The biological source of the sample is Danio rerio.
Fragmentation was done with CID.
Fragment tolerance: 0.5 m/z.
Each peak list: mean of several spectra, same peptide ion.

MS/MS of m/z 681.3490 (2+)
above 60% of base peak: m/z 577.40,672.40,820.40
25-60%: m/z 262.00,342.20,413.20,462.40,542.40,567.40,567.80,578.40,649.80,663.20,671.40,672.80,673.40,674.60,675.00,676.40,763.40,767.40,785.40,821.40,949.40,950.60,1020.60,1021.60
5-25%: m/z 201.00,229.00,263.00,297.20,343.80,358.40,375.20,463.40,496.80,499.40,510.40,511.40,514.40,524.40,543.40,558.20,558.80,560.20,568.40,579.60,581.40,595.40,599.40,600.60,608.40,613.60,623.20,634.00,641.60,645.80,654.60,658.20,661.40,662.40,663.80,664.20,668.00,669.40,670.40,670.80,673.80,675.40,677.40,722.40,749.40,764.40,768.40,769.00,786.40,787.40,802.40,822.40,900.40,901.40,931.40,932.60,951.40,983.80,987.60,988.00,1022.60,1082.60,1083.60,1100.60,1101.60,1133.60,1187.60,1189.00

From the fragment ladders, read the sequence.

Precursor record: m/z 681.3490 | charge 2+ | neutral mass 1360.683 Da.

y ladder, starting at 19.018 for water plus a proton, read from the C-terminus:
y2 262.00: +242.98 = a gap that may be D + K/Q, or E + N, or G + W, or R + S (this step gives no order)
y3 375.20: +113.20 = L/I
y4 462.40: +87.20 = S
y5 577.40: +115.00 = D
y6 676.40: +99.00 = V
y7 763.40: +87.00 = S
y8 820.40: +57.00 = G
y9 949.40: +129.00 = E
y10 1020.60: +71.20 = A
y11 1133.60: +113.00 = L/I
Last y ion to whole peptide (MH+): 228.09 = a gap that may be D + L/I, or E + V, or M + P, or N + N (this step gives no order)

We read the b series from the N-terminus, starting from a proton (1.007):
b2 229.00: +227.99 = a gap that may be D + L/I, or E + V, or M + P, or N + N (this step gives no order)
b3 342.20: +113.20 = L/I
b4 413.20: +71.00 = A
b5 542.40: +129.20 = E
b6 599.40: +57.00 = G
b? 785.40: +186.00 = a gap that may be W, or A + D, or E + G, or S + V (this step gives no order)
b? 900.40: +115.00 = D
b? 987.60: +87.20 = S
b? 1100.60: +113.00 = L/I
b? 1187.60: +87.00 = S
Final b -> MH+ less water: 156.08 = R

Putting the steps together: [227.99 Da]LAEGSVDSLSR. This is not a full sequence. I and L are not distinguished.

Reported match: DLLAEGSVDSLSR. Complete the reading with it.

227.99 = DL (calculated 228.111)
Peptide mass: 1360.683 Da (calculated).

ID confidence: firm, 99%
Interpreted peaks:
* 201.00 = a2
* 229.00 = b2
* 262.00 = y2
* 342.20 = b3
* 375.20 = y3
* 413.20 = b4
* 462.40 = y4
* 514.40 = a5
* 524.40 = b5-H2O
* 542.40 = b5
* 543.40 = b5 13C
* 560.20 = y5-NH3
* 567.40 = y11^2
* 577.40 = y5
* 578.40 = y5 13C
* 581.40 = b6-H2O
* 599.40 = b6
* 672.40 = prec-H2O^2
* 676.40 = y6
* 677.40 = y6 13C
* 763.40 = y7
* 764.40 = y7 13C
* 767.40 = b8-H2O
* 768.40 = b8-H2O 13C
* 785.40 = b8
* 786.40 = b8 13C
* 820.40 = y8
* 821.40 = y8 13C
* 900.40 = b9
* 901.40 = b9 13C
* 949.40 = y9
* 950.60 = y9 13C
* 987.60 = b10
* 1020.60 = y10
* 1021.60 = y10 13C
* 1082.60 = b11-H2O
* 1083.60 = b11-H2O 13C
* 1100.60 = b11
* 1101.60 = b11 13C
* 1133.60 = y11
* 1187.60 = b12